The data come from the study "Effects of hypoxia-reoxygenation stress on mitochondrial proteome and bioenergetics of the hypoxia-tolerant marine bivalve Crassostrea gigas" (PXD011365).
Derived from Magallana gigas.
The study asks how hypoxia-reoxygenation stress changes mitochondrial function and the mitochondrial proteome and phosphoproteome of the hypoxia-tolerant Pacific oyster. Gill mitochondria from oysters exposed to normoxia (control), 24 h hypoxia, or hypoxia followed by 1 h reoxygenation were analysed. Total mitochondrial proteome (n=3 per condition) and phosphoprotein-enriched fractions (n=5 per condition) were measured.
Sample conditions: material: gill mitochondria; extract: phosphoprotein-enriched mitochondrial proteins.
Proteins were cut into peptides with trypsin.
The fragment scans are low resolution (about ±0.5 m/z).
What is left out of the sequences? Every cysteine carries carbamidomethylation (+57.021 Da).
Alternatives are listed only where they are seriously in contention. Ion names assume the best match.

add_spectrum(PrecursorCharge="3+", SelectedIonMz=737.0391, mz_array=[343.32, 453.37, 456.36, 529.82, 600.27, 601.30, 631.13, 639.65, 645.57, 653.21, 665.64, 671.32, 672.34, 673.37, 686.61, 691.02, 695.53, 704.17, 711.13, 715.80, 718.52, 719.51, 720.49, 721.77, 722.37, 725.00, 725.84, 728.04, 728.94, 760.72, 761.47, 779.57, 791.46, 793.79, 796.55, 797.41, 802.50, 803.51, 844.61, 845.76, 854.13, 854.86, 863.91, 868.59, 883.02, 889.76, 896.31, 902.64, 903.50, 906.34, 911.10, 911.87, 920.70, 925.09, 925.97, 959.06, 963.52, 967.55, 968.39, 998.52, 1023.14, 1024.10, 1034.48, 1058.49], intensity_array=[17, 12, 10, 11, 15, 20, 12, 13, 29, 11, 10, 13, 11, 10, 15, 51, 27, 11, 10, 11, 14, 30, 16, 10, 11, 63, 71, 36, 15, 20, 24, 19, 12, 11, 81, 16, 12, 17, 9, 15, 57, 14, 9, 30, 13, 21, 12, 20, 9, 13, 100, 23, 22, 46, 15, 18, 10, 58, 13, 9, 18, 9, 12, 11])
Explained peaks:
343.32  y3
456.36  y4
791.46  y7
1034.48  y9
695.53  y12^2
796.55  y14^2
854.13  y15^2
911.10  y16^2
967.55  y17^2
600.27  b5-18
601.30  b5-17
671.32  b6-18
868.59  b15-18^2
925.09  b16-18^2
Peptide: QFINDAMQQVENPTHIPVK (high)
Elemental formula: C97H153N27O30S
Calculated mass: 2208.0997 Da
Error: -1.9 ppm
Bonds covered: 9 of 18
Protein: Huntingtin-interacting protein 1 (A0A8W8KGD1)
Protein positions: 682-700